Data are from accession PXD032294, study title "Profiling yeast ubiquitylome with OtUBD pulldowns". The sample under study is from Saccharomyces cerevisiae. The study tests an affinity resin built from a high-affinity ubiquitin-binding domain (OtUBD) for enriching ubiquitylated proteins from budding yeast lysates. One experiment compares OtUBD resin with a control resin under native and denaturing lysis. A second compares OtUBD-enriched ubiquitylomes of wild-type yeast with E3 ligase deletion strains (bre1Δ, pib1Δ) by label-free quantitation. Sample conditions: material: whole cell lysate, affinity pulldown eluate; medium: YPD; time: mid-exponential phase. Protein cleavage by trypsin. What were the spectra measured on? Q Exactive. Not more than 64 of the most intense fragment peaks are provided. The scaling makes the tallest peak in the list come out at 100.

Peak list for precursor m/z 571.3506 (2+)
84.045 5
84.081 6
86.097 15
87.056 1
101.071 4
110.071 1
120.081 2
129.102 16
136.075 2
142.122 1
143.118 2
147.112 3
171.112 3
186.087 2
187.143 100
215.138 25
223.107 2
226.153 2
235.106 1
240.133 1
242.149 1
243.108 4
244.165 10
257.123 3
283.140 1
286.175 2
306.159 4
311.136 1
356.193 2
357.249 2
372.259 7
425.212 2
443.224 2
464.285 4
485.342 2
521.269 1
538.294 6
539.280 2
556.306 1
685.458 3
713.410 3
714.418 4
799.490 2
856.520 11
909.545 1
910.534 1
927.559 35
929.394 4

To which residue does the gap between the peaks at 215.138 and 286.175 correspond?
Here the gap is 71.037, a match for alanine (A) with its residue mass of 71.037.

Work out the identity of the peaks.
| m/z | ion |
|---|---|
| 147.11 | y1 +K |
| 244.17 | y2 +P |
| 372.26 | y3 +K |
| 485.34 | y4 +I |
| 685.46 | y6 +LS |
| 856.52 | y8 +GN |
| 927.56 | y9 +A |
| 464.29 | y9^2 |
| 215.14 | b2 +TI |
| 286.18 | b3 +A |
| 129.10 | y1-H2O |
| 226.15 | y2-H2O |
| 909.55 | y9-H2O |
| 910.53 | y9-NH3 |
| 187.14 | a2 |
| 242.15 | internal IAG |
| 243.11 | internal AGN |
| 356.19 | internal IAGN |
| 84.08 | immonium K-NH3 |
| 86.10 | immonium L/I |
| 87.06 | immonium N |

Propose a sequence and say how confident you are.
TIAGNLSIKPK [confident, 99%]

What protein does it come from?
Probable transporter AQR1 (AQR1, P53943), residues 282 to 292.

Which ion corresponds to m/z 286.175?
It is b3 at m/z 286.175: the first 3 residues (TIA), charge 1+.

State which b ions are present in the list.
b2 and b3.